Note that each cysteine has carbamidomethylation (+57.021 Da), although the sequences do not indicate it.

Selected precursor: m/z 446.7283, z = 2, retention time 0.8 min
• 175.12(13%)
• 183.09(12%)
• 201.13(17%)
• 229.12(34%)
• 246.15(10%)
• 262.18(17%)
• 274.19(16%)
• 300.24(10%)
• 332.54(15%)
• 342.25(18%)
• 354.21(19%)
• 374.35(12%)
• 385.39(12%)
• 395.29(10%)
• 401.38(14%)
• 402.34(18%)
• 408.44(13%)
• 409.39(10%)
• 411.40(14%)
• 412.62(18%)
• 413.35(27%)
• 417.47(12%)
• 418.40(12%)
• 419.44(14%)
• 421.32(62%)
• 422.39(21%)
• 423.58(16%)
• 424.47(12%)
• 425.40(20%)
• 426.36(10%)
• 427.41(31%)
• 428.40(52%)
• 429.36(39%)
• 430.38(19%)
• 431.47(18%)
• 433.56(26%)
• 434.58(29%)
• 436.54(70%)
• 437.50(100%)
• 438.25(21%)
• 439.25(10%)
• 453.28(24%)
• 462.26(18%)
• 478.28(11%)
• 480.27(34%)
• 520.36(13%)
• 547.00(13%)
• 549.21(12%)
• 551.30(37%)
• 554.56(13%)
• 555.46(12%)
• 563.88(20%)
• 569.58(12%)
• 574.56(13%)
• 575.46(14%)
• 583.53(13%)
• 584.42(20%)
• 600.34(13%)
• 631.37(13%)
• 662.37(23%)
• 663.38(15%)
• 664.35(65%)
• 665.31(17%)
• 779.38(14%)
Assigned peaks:
y_1 175.12
y_2 262.18
y_3 480.27
y_4 551.30
y_5 664.35
y_6 779.38
b_2 229.12
b_3 342.25
b_4 413.35
b_5 631.37
y_3-18 462.26
b_4-18 395.29
a_2 201.13
prec-18^2 437.50
y_5 isotope 665.31
Sequence: IDLAW(diox)SR
How sure: 75%
Runners-up: LDLAW(diox)SR - 15%
Neutral mass: 891.442 Da

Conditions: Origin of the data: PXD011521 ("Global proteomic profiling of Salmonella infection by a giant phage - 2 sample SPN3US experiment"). Digestion protease: trypsin. Data acquired on LTQ Orbitrap Velos. Low-resolution MS/MS; allow 0.5 m/z on fragment masses.